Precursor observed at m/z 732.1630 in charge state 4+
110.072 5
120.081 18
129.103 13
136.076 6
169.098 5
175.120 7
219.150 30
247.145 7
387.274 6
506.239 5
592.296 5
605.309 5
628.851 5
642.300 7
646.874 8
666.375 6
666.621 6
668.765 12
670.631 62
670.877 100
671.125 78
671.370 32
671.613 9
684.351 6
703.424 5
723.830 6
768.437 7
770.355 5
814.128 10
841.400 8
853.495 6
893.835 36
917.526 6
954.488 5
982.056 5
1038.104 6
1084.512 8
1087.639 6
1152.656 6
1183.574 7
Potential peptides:
* FVPAAHEVLQQGDKLVVIGRHEDVLR 0.90
Modifications: none
Elemental formula: C131H213N39O37
Calculated mass: 2924.5985 Da
Precursor error: +8.3 ppm
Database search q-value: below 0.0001
From protein: Potassium uptake protein TrkA, putative (DVU_0412, Q72F06)
Protein's organism: Nitratidesulfovibrio vulgaris
Precursor neutral mass: 2924.623 Da
Order taken from the database: F1-V2, P3-A5, L9-Q10, G12-K14, V16-D23, V24-L25
Assigned peaks:
mz,ion
110.072,imm(H)
120.081,imm(F)
175.120,y(1)
219.150,a(2)
247.145,b(2)
387.274,y(3)
506.239,int PAAHE
605.309,int PAAHEV
646.874,y(11)^2+
670.631,y(24)^4+
670.877,y(24)^4+ iso1
671.125,y(24)^4+ iso2
671.370,y(24)^4+ iso3
703.424,y(12)^2+
768.437,y(20)^3+
814.128,y(21)^3+
853.495,y(15)^2+
893.835,y(24)^3+
917.526,y(16)^2+
1038.104,y(18)^2+
1087.639,y(19)^2+

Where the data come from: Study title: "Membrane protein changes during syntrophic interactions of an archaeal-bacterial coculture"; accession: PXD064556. Organisms in this study: Nitratidesulfovibrio vulgaris str. Hildenborough and Methanococcus maripaludis S2. Sample conditions: material: whole cells; medium: CCMA medium, anaerobic, 37 °C; time: stationary phase. The peptides come from proteins digested with trypsin. Instrument: Orbitrap Exploris 480 (fragmentation by HCD).